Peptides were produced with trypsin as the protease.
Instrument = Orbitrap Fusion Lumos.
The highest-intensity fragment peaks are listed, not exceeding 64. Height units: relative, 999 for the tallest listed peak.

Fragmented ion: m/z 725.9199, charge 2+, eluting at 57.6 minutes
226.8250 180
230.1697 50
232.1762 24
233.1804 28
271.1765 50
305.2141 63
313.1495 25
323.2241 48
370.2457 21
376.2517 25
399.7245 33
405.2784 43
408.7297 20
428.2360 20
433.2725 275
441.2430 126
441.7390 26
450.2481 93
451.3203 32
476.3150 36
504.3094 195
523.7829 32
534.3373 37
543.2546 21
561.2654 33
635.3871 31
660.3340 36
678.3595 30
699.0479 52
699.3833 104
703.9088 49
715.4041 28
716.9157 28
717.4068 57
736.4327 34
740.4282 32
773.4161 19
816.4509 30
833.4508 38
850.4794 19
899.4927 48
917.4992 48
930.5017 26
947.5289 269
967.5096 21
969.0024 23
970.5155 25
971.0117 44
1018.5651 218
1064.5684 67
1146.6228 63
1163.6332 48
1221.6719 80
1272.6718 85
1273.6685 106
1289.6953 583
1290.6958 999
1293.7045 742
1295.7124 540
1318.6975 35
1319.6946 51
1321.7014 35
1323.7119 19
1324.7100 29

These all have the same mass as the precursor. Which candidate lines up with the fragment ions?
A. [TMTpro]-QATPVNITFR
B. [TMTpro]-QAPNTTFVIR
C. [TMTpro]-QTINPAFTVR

Choose B, [TMTpro]-QAPNTTFVIR. Number of matched b and y ions: 4 for A, 13 for B and 2 for C.

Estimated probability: 99%
Peak labels: y2-17 271.1765 | cleaved tag 305.2141 | internal-PNT 313.1495 | y3-17 370.2457 | a1 405.2784 | b1 433.2725 | a2 476.3150 | b2 504.3094 | y4 534.3373 | internal-PNTTF 561.2654 | y5 635.3871 | internal-PNTTFV 660.3340 | b4 715.4041 | precursor-18^2+ 716.9157 | precursor-17^2+ 717.4068 | y6 736.4327 | b5 816.4509 | y7-17 833.4508 | y7 850.4794 | b6-18 899.4927 | b6 917.4992 | y8-17 930.5017 | y8 947.5289 | y9 1018.5651 | b7 1064.5684 | b8 1163.6332